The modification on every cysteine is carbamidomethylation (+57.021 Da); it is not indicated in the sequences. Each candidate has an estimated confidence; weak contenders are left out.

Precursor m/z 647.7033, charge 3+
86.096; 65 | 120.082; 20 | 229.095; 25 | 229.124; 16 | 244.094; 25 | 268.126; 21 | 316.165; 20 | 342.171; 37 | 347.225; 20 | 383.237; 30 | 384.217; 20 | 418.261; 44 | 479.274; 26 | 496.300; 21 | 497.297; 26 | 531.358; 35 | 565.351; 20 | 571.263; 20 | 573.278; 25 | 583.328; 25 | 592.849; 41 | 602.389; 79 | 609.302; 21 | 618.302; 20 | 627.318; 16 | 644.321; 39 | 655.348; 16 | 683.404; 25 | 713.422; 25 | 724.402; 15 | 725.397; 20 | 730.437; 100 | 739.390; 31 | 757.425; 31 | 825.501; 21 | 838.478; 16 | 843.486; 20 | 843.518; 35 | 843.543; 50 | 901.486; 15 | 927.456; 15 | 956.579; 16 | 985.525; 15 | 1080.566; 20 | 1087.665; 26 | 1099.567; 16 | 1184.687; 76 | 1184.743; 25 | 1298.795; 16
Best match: SSSPTIALPMLLQALALSK
Probability: 99%
Formula: C87H153N21O26S | Explained intensity: 52% | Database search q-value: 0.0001 | Organism: Homo sapiens | Neutral mass: 1940.088 Da
Peak annotations:
86.096; 65 [L/I immonium] | 120.082; 20 [unassigned] | 229.095; 25 [unassigned] | 229.124; 16 [unassigned] | 244.094; 25 [b3-H2O] | 268.126; 21 [unassigned] | 316.165; 20 [unassigned] | 342.171; 37 [unassigned] | 347.225; 20 [y3] | 383.237; 30 [unassigned] | 384.217; 20 [internal-QALA] | 418.261; 44 [y4] | 479.274; 26 [unassigned] | 496.300; 21 [unassigned] | 497.297; 26 [unassigned] | 531.358; 35 [y5] | 565.351; 20 [unassigned] | 571.263; 20 [unassigned] | 573.278; 25 [b6] | 583.328; 25 [unassigned] | 592.849; 41 [y11++] | 602.389; 79 [y6] | 609.302; 21 [unassigned] | 618.302; 20 [unassigned] | 627.318; 16 [unassigned] | 644.321; 39 [b7] | 655.348; 16 [unassigned] | 683.404; 25 [unassigned] | 713.422; 25 [y7-NH3] | 724.402; 15 [unassigned] | 725.397; 20 [unassigned] | 730.437; 100 [y7] | 739.390; 31 [b8-H2O] | 757.425; 31 [unassigned] | 825.501; 21 [y8-H2O] | 838.478; 16 [unassigned] | 843.486; 20 [unassigned] | 843.518; 35 [y8] | 843.543; 50 [unassigned] | 901.486; 15 [unassigned] | 927.456; 15 [unassigned] | 956.579; 16 [unassigned] | 985.525; 15 [unassigned] | 1080.566; 20 [b11-H2O] | 1087.665; 26 [y10] | 1099.567; 16 [unassigned] | 1184.687; 76 [y11] | 1184.743; 25 [unassigned] | 1298.795; 16 [unassigned]

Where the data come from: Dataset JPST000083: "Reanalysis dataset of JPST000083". This sample is of Homo sapiens origin. Cleavage enzyme: trypsin. The data come from TripleTOF 5600.